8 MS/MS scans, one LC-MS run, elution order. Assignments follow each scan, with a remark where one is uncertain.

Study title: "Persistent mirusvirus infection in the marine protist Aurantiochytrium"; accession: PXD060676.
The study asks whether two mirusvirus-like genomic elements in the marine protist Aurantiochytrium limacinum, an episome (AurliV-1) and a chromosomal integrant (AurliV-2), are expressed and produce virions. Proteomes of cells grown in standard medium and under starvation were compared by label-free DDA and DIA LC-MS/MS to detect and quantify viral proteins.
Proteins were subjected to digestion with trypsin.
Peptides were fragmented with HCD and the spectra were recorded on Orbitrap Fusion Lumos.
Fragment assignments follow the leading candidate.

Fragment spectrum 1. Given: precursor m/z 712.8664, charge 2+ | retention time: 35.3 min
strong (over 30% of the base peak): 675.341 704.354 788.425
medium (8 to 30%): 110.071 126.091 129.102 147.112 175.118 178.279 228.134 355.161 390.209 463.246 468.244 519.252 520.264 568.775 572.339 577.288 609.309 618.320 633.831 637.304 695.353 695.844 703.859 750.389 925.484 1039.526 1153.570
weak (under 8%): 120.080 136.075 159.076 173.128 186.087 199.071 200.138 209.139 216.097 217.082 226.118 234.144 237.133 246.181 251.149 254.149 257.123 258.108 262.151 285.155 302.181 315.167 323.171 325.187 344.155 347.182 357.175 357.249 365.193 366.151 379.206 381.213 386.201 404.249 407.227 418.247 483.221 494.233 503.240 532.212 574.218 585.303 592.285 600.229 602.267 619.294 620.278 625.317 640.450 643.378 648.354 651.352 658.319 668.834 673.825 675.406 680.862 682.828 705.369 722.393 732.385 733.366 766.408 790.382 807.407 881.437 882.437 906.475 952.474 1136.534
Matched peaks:
y1: 175.118
y2: 262.151
y3: 390.209
y4: 519.252
y5: 618.320
y6: 675.341
y7: 788.425
y8: 925.484
y8²⁺: 463.246
y9: 1039.526
y9²⁺: 520.264
y10: 1153.570
y10²⁺: 577.288
y11²⁺: 633.831
b2: 159.076
b4: 386.201
b6: 637.304
b7: 750.389
b8: 807.407
b9: 906.475
y6-NH3: 658.319
y10-NH3: 1136.534
y10-NH3²⁺: 568.775
y11-NH3²⁺: 625.317
y12-NH3²⁺: 668.834
b3-H2O: 254.149
b5-NH3: 483.221
b6-H2O: 619.294
b6-NH3: 620.278
b7-H2O: 732.385
b7-NH3: 733.366
b8-NH3: 790.382
a6: 609.309
a7: 722.393
parent-H2O²⁺: 703.859
parent-NH3²⁺: 704.354
int. IN-CO: 200.138
int. QS: 216.097
int. IN: 228.134
int. HL: 251.149
int. EQ: 258.108
int. SIN: 315.167
int. VEQ: 357.175
int. NHL: 365.193
int. NNH: 366.151
imm(H): 110.071
Call: ASINNHLGVEQSR - 99%
Stretches of unproven order: A1-S2

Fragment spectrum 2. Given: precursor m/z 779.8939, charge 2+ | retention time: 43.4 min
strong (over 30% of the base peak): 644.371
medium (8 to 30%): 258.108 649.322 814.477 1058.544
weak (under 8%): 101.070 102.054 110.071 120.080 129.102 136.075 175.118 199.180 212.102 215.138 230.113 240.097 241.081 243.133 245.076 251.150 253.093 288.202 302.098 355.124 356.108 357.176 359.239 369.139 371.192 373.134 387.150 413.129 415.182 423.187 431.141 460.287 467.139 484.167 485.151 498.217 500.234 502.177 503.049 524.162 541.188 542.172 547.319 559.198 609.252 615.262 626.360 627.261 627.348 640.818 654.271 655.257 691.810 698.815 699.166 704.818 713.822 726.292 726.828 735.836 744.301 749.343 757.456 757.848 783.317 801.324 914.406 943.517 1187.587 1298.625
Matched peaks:
y1: 175.118
y2: 288.202
y3: 359.239
y4: 460.287
y5: 547.319
y6: 644.371
y7: 757.456
y8: 814.477
y9: 943.517
y10: 1058.544
y11: 1187.587
b2: 243.133
b3: 371.192
b4: 500.234
b5: 615.262
b6: 744.301
b7: 801.324
b8: 914.406
y6-H2O: 626.360
y6-NH3: 627.348
y12-NH3: 1298.625
y12-H2O²⁺: 649.322
b6-H2O: 726.292
b7-H2O: 783.317
a2: 215.138
int. EQ-CO: 230.113
int. EQ-H2O: 240.097
int. ED: 245.076
int. EQ: 258.108
int. DEG: 302.098
int. QED-H2O: 355.124
int. PSTA: 357.176
int. EQE-H2O: 369.139
int. QED: 373.134
int. EQE: 387.150
int. DEGI: 415.182
int. EDEG: 431.141
int. EQED: 502.177
imm(Q): 101.070
imm(E): 102.054
Call: LEQEDEGIPSTAIR picked at isotope +1 - 99%
Stretches of unproven order: L1-E2

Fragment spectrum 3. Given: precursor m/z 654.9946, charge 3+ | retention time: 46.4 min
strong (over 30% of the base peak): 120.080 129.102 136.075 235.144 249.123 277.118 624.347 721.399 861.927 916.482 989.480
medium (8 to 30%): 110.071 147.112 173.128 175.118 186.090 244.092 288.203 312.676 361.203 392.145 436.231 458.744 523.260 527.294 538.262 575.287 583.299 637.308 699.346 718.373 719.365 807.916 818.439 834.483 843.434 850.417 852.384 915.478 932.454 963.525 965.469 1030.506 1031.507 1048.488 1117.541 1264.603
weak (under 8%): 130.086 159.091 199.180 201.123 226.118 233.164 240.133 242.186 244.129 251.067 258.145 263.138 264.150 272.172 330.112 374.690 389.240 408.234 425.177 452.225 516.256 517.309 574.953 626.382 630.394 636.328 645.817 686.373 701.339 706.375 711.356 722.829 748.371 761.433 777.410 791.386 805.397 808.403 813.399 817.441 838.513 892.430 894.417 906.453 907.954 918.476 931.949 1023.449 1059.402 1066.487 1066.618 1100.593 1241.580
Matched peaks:
y1: 175.118
y4: 452.225
y5: 523.260
y7: 748.371
y7²⁺: 374.690
y8: 805.397
y9: 892.430
y10: 989.480
y11: 1117.541
y12: 1264.603
y13²⁺: 701.339
y17²⁺: 850.417
y18²⁺: 931.949
b2: 263.138
b18²⁺: 894.417
y16-NH3²⁺: 813.399
b14-H2O²⁺: 711.356
a2: 235.144
int. PSGPQA: 538.262
imm(H): 110.071
imm(F): 120.080
imm(Y): 136.075
y18²⁺ iso1: 932.454
Call: VYGGIAHFQPSGPQAGGYR picked at isotope +1 - 99%
Stretches of unproven order: G3-A6, P13-Q14, G16-Y18

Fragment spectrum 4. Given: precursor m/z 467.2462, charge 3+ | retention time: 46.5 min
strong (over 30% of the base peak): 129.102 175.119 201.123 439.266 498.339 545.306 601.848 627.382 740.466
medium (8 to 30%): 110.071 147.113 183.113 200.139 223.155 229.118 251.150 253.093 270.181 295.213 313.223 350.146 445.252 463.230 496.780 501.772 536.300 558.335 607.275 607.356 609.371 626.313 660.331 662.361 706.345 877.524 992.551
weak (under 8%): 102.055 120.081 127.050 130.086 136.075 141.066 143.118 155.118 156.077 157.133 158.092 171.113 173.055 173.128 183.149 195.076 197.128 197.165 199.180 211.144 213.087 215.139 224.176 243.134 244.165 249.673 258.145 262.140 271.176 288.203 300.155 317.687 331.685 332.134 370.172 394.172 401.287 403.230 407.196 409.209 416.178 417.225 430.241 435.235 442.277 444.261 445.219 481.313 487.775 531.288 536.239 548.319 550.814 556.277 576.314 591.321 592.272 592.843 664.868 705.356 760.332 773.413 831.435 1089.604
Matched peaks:
y1: 175.119
y2: 288.203
y3: 401.287
y4: 498.339
y4²⁺: 249.673
y5: 627.382
y6: 740.466
b2: 243.134
y1-NH3: 158.092
y2-NH3: 271.176
y4-NH3: 481.313
y5-H2O: 609.371
a1: 102.055
a2: 215.139
Call: ELWDDLEPLLR picked at isotope +1 - 90%
Stretches of unproven order: E1-L2, W3-D5

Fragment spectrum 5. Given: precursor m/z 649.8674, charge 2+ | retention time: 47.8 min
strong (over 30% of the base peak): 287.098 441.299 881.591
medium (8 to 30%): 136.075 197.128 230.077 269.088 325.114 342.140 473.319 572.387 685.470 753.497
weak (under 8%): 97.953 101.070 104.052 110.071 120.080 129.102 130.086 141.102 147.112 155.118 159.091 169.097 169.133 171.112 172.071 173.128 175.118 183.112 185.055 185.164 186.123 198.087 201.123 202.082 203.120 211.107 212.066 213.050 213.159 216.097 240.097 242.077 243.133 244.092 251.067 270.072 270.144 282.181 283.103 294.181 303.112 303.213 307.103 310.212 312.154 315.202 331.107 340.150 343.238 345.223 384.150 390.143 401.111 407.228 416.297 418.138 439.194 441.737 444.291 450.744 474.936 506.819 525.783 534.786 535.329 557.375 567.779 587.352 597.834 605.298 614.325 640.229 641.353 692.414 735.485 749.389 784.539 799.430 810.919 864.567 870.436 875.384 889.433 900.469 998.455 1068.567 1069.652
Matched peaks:
y1: 147.112
y3: 416.297
y4: 473.319
y5: 572.387
y6: 685.470
y6²⁺: 343.238
y7: 784.539
y8: 881.591
y8²⁺: 441.299
y9²⁺: 506.819
y10: 1069.652
y10²⁺: 535.329
b2: 230.077
b3: 287.098
b4: 418.138
y1-H2O: 129.102
y1-NH3: 130.086
y8-NH3: 864.567
b2-H2O: 212.066
b2-NH3: 213.050
b3-H2O: 269.088
b3-NH3: 270.072
b4-NH3: 401.111
a2: 202.082
a4: 390.143
parent-NH3²⁺: 641.353
int. PV-CO: 169.133
int. NG: 172.071
int. VI-CO: 185.164
int. PV: 197.128
int. VI: 213.159
int. NGM: 303.112
int. PVI: 310.212
imm(M): 104.052
Call: DNGMPVIVGVR[Methyl]K - 70% or anything else - 30%

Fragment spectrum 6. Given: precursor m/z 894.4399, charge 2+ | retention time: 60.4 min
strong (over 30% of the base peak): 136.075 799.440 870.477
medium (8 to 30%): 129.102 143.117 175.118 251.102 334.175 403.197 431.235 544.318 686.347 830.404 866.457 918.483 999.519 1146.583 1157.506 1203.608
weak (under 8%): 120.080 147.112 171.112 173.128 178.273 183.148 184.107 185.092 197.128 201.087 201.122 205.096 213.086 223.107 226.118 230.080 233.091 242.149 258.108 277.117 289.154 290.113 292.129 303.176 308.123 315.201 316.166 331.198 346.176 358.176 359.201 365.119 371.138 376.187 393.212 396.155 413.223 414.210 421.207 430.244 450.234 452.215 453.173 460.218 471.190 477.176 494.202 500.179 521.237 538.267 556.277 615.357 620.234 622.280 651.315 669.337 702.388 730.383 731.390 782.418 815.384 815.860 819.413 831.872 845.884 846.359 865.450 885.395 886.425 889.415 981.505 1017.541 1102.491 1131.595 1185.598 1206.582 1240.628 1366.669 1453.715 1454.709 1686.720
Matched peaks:
y1: 175.118
y2: 303.176
y3: 431.235
y4: 544.318
y5: 615.357
y6: 702.388
y7: 799.440
y8: 870.477
y9: 999.519
y10: 1146.583
y11: 1203.608
y12: 1366.669
y13: 1453.715
b2: 171.112
b3: 334.175
b4: 421.207
y3-H2O: 413.223
y3-NH3: 414.210
y7-NH3: 782.418
y9-H2O: 981.505
y11-H2O: 1185.598
b3-H2O: 316.166
b4-H2O: 403.197
a2: 143.117
a4: 393.212
int. PS: 185.092
int. EA: 201.087
int. GF: 205.096
int. YS-CO: 223.107
int. YS-H2O: 233.091
int. IQ: 242.149
int. YS: 251.102
int. FE: 277.117
int. SYG-H2O: 290.113
int. SYG: 308.123
int. YSYG: 471.190
imm(F): 120.080
imm(Y): 136.075
y13 iso1: 1454.709
Call: GIYSYGFEAPSAIQQR picked at isotope +1 - 99%
Stretches of unproven order: G1-I2

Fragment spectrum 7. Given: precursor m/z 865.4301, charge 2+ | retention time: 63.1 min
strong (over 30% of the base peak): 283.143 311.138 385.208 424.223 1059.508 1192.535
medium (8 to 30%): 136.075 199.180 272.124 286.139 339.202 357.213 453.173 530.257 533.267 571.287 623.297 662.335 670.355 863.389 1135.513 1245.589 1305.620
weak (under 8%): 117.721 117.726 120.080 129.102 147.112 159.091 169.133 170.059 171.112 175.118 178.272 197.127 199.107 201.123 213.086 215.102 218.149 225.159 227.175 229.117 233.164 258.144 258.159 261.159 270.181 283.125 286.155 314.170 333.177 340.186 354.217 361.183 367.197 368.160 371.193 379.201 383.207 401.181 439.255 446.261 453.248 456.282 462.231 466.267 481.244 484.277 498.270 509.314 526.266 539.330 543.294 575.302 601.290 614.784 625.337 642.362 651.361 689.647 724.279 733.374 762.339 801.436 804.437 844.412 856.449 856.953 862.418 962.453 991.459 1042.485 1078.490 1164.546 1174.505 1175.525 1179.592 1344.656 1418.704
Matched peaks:
y1: 147.112
y2: 218.149
y3: 333.177
y4: 446.261
y5: 575.302
y6: 662.335
y7: 733.374
y8: 862.418
y9: 991.459
y10: 1078.490
y11: 1135.513
y12: 1192.535
y13: 1305.620
y14: 1418.704
b2: 311.138
b3: 424.223
y1-H2O: 129.102
y2-NH3: 201.123
y8-H2O: 844.412
a2: 283.143
imm(F): 120.080
imm(Y): 136.075
Call: YFLIGGSQ[Deamidated]EASELDAK picked at isotope +1 - 90%
Stretches of unproven order: Y1-F2

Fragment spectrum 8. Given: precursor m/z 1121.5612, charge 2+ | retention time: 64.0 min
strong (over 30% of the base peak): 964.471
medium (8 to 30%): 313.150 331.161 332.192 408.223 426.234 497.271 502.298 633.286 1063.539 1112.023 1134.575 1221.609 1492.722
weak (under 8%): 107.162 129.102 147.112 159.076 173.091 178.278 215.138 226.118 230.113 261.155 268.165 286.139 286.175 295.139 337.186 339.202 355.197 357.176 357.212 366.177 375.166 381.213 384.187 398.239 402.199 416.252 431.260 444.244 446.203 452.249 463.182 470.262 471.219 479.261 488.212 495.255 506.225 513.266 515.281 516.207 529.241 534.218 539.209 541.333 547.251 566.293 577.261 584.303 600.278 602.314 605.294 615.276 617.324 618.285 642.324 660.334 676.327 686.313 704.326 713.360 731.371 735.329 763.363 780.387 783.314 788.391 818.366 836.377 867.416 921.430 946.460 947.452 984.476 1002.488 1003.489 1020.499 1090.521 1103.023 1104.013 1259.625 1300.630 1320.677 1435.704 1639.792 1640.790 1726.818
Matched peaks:
y1: 147.112
y2: 261.155
y3: 332.192
y4: 431.260
y5: 502.298
y6: 617.324
y7: 780.387
y8: 867.416
y9: 964.471
y10: 1063.539
y11: 1134.575
y12: 1221.609
y13: 1320.677
y14: 1435.704
y15: 1492.722
y16: 1639.792
y17: 1726.818
b2: 159.076
b3: 230.113
b4: 331.161
b5: 444.244
b6: 515.281
b7: 602.314
b10: 921.430
b11: 1020.499
y1-H2O: 129.102
y7-NH3: 763.363
y9-H2O: 946.460
y9-NH3: 947.452
b4-H2O: 313.150
b5-H2O: 426.234
b6-H2O: 497.271
b7-H2O: 584.303
b8-H2O: 731.371
b9-H2O: 788.391
b11-H2O: 1002.488
b14-H2O: 1259.625
a5: 416.252
int. AT: 173.091
int. TI: 215.138
int. AVP: 268.165
int. DAV: 286.139
int. ATI: 286.175
int. SAVP: 355.197
int. DAVA: 357.176
int. AATI: 357.212
int. PSYD: 463.182
int. PSYDA: 534.218
int. PSYDAV: 633.286
b11-H2O iso1: 1003.489
y16 iso1: 1640.790
Call: SAATIASFGDVSAVPSYDAVANK picked at isotope +1 - 99%
Stretches of unproven order: S1-A2